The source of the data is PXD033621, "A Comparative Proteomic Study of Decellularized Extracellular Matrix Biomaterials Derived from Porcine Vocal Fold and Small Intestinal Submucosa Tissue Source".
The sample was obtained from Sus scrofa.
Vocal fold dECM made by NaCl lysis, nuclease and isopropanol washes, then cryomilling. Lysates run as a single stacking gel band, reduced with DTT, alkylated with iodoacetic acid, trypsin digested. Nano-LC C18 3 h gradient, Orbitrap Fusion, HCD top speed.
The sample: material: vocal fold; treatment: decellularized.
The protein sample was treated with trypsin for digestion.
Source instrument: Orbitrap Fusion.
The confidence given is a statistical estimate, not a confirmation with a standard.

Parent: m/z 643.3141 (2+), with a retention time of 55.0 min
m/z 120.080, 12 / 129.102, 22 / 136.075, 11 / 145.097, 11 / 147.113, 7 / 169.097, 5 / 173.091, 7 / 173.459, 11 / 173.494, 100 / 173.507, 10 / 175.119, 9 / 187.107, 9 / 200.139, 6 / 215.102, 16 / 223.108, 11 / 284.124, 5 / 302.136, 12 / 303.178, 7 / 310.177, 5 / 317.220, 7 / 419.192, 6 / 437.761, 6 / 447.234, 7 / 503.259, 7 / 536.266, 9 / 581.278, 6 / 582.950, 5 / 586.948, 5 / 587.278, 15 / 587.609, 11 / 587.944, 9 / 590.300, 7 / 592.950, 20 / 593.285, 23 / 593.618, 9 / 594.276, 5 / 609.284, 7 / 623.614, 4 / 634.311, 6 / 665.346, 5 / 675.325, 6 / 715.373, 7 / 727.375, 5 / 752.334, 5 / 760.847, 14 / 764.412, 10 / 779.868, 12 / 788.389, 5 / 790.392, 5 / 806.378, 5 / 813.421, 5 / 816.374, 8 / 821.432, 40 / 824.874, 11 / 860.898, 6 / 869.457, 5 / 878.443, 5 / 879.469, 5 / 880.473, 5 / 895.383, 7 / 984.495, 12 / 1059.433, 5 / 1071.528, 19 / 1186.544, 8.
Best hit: VDSYGGFLHYK 99%
Modifications: none | Theoretical neutral mass: 1284.6139 Da | Precursor error: -0.2 ppm | Explained intensity: 31% | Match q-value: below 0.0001 | Observed mass: 1284.614 Da | Residues the ladder does not order: G6-L8
Annotation: y(7) at 821.432 | y(1)-H2O at 129.102 | y(9) at 1071.528 | b(2) at 215.102 | b(3) at 302.136 | y(8) at 984.495 | F immonium at 120.080 | Y immonium at 136.075 | y(6) at 764.412 | y(9)²⁺ at 536.266 | a(2) at 187.107 | y(10) at 1186.544 | y(1) at 147.113 | y(3) at 447.234 | precursor-H2O²⁺ at 634.311 | y(2) at 310.177 | b(3)-H2O at 284.124